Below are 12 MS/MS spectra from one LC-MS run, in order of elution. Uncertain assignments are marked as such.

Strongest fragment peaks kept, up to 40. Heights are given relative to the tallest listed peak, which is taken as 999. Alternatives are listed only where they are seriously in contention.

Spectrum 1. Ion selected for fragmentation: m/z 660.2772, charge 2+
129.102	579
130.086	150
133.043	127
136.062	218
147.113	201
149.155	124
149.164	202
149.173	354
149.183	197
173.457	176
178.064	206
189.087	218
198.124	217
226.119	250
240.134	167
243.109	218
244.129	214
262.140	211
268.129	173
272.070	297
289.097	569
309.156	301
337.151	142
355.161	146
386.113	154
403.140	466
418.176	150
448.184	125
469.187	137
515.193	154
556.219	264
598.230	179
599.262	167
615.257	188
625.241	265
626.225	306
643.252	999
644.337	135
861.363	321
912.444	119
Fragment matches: [(147.11, "y1"), (262.14, "y2"), (861.36, "y7"), (129.10, "y1-H2O"), (130.09, "y1-NH3"), (244.13, "y2-H2O")]
Hits:
- NETNGESYYDK	55%

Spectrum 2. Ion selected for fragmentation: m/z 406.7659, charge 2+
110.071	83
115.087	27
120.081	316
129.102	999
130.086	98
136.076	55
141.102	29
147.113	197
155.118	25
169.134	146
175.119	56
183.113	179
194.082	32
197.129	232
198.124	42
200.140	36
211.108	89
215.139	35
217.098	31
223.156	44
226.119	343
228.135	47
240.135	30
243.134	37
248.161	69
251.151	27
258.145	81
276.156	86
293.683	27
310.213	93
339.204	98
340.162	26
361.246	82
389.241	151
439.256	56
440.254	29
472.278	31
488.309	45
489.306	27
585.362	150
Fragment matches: [(147.11, "y1"), (472.28, "y4"), (585.36, "y5"), (129.10, "y1-H2O"), (130.09, "y1-NH3")]
Hits:
- KVLPEVK	60%

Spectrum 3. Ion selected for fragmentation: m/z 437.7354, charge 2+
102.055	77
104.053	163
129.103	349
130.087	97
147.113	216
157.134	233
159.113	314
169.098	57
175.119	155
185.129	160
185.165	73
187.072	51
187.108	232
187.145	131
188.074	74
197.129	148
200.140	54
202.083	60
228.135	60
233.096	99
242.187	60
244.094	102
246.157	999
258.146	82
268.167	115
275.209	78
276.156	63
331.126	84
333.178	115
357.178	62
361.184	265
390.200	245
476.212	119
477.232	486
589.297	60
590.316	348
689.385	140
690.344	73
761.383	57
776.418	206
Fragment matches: [(147.11, "y1"), (276.16, "y2"), (761.38, "y6"), (242.19, "b2"), (129.10, "y1-H2O"), (130.09, "y1-NH3"), (258.15, "y2-H2O"), (102.06, "E immonium")]
Hits:
- IKNNEEK	60%
- GNLISNEK	10%
More than one peptide fits the precursor and some of the fragments.

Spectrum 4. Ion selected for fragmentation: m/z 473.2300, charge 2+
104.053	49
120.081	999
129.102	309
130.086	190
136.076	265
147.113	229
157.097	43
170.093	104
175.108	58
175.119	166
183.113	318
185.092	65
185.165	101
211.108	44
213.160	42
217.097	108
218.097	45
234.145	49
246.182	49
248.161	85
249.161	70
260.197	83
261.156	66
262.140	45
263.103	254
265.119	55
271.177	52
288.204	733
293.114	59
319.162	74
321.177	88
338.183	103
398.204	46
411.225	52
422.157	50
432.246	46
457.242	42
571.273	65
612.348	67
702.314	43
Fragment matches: [(147.11, "y1"), (248.16, "y2"), (411.23, "y3"), (129.10, "y1-H2O"), (130.09, "y1-NH3"), (249.16, "a2"), (136.08, "Y immonium")]
Hits:
- IYEEYTK	55%

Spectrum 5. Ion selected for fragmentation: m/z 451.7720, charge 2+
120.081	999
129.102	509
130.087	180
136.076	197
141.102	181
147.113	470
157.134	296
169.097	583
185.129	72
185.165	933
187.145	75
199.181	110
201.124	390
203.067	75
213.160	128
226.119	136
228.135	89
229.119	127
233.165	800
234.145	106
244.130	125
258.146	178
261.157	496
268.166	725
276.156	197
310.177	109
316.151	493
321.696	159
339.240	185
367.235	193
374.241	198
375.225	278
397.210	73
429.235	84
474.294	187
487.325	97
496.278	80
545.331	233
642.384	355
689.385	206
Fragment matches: [(147.11, "y1"), (276.16, "y2"), (375.23, "y3"), (474.29, "y4"), (545.33, "y5"), (642.38, "y6"), (321.70, "y6^2+"), (129.10, "y1-H2O"), (130.09, "y1-NH3"), (258.15, "y2-H2O"), (233.17, "a2"), (141.10, "internal PA-CO"), (169.10, "internal PA"), (201.12, "internal VE-CO"), (229.12, "internal VE"), (268.17, "internal PAV"), (367.24, "internal PAVV"), (496.28, "internal PAVVE"), (120.08, "F immonium")]
Hits:
- FIPAVVEK	98%
Mods: none
Formula: C44H71N9O11
Precursor mass error: +2.4 ppm

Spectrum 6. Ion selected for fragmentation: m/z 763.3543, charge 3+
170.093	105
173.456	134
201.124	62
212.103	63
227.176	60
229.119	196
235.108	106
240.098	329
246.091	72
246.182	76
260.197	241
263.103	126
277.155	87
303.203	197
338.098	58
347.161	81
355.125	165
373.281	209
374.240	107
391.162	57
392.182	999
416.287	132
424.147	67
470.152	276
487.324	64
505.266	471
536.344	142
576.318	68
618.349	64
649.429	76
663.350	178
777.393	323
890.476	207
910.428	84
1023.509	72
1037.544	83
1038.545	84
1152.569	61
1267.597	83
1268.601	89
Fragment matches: no ion series assigned
Hits: no peptide assigned
Part of the spectrum fits: EQDDFLNSC(cam)IGVK [z=2] - y2 246.18, y3 303.20, y4 416.29, y5 576.32, y6 663.35, y7 777.39, y8 890.48, y9 1037.54, y10 1152.57, y11 1267.60

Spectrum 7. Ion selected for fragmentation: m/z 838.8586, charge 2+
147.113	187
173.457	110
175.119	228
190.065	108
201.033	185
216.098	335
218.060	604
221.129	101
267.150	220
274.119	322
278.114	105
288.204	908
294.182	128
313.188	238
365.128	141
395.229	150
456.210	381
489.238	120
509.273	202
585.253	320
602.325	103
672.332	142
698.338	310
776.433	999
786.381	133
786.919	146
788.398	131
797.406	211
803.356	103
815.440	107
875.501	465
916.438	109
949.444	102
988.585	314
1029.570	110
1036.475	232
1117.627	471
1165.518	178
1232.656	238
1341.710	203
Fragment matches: no ion series assigned
Hits: no confident match

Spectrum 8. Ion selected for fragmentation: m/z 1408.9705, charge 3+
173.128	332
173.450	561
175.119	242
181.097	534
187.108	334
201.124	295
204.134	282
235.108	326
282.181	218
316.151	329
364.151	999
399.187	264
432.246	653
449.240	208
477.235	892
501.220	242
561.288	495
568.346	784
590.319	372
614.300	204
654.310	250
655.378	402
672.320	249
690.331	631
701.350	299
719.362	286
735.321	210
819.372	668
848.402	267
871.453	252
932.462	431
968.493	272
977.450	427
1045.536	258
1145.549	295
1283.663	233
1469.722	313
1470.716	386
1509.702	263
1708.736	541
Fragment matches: no ion series assigned
Hits: unassigned

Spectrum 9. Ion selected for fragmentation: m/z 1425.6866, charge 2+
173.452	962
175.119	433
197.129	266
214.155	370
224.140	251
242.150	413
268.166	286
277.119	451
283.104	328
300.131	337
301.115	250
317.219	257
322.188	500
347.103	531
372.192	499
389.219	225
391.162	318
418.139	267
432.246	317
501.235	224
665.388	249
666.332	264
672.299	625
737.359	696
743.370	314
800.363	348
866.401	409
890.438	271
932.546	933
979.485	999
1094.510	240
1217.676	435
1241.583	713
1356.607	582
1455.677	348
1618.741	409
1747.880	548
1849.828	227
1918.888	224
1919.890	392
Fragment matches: [(175.12, "y1"), (743.37, "y6"), (890.44, "y7"), (1217.68, "y10")]
Hits:
- VEDNVENNYTVGLGETLIFPLDNER	60%

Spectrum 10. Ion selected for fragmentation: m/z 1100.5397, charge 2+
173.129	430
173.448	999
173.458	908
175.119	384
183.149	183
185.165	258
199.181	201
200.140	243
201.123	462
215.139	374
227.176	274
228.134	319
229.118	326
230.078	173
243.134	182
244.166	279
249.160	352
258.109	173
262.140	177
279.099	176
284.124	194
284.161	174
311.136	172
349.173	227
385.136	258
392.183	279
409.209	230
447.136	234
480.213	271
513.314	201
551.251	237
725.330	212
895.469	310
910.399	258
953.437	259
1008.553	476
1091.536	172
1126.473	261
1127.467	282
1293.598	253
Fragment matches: no ion series assigned
Hits: none found

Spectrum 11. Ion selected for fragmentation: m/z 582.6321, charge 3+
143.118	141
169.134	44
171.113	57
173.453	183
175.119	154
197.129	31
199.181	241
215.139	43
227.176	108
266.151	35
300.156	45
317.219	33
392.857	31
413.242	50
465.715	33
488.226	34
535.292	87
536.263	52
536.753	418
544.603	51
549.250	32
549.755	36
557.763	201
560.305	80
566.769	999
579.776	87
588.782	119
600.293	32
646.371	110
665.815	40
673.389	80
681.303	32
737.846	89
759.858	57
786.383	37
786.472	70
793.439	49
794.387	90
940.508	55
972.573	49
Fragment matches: no ion series assigned
Hits: no peptide assigned
Part of the spectrum fits: GIEIYPVSVLLNEGLK [z=3] - b2 171.11, b3 300.16, y3 317.22, b4 413.24, y5 560.31, y6 673.39, y7 786.47, y9 972.57

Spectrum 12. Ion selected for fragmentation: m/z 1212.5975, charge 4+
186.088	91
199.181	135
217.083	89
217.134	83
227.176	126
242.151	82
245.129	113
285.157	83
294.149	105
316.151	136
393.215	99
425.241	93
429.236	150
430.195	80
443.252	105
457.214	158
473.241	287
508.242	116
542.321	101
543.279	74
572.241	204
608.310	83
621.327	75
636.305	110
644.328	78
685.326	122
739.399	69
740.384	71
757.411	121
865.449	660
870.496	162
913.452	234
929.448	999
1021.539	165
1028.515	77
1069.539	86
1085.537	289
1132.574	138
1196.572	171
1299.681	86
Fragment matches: no ion series assigned
Hits: not identified

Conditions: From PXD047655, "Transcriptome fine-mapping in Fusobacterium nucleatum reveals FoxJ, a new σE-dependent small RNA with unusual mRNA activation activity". The analysed material came from Fusobacterium nucleatum subsp. nucleatum ATCC 23726. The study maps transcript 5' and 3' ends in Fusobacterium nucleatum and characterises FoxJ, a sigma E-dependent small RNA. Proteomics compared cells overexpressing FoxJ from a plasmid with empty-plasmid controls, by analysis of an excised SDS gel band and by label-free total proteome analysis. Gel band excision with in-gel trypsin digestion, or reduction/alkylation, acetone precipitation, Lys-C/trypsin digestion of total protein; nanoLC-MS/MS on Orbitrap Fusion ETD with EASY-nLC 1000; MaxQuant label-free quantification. Recorded for this sample: strain: ATCC 23726; material: cells; genome: NZ_CP028109.1. For digestion, trypsin was used. Recorded with HCD fragmentation (instrument: Orbitrap Fusion).